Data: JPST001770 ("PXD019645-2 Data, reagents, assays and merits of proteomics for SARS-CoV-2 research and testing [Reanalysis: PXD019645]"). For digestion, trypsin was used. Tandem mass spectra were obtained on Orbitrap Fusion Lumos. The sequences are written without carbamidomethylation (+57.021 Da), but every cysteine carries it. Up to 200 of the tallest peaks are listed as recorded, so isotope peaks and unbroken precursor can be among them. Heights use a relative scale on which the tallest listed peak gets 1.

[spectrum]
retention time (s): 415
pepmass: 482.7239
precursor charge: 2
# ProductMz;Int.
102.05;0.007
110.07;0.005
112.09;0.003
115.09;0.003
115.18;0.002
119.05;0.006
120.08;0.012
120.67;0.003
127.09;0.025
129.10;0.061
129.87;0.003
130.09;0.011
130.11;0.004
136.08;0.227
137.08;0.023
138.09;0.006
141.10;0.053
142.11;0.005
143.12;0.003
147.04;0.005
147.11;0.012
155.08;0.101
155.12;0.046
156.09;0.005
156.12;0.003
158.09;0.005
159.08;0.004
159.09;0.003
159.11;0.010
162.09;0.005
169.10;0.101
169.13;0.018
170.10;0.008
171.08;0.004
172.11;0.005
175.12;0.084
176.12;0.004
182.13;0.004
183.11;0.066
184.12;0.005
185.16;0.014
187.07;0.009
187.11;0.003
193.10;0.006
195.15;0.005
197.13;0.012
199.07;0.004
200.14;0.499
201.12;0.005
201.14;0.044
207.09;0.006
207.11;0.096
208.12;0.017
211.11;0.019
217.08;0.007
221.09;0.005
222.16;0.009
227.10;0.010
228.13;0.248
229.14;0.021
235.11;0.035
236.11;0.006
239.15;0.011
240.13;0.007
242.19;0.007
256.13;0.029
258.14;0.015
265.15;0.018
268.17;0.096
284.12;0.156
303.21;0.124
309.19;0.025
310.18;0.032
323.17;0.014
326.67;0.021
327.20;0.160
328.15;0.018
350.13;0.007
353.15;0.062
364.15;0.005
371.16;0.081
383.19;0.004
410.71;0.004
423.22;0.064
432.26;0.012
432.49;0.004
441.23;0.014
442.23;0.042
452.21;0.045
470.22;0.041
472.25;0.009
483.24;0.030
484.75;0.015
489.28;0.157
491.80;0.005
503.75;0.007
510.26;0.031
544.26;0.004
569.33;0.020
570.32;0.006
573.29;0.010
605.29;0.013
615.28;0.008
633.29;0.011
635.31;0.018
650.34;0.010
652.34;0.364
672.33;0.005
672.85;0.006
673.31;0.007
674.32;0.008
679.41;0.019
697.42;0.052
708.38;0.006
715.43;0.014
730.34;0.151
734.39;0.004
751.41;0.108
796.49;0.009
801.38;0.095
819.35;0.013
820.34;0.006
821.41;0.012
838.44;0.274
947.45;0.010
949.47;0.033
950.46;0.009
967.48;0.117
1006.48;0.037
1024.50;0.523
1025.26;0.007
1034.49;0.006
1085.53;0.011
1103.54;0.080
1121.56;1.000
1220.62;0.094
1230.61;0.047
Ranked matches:
* YAGYSFEK [probable]
Theoretical neutral mass: 963.4338 Da | Error: -0.6 ppm | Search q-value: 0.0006 | Observed mass: 963.433 Da
Explained peaks: 102.05 immonium E; 120.08 immonium F; 129.10 y1-18; 130.09 y1-17; 130.11 y1-18 13C; 136.08 immonium Y; 137.08 immonium Y 13C; 147.11 y1; 207.11 a2; 208.12 a2 13C; 235.11 b2; 236.11 b2 13C; 258.14 y2-18; 328.15 y5-18^2; 423.22 y3; 510.26 y4; 730.34 y6; 801.38 y7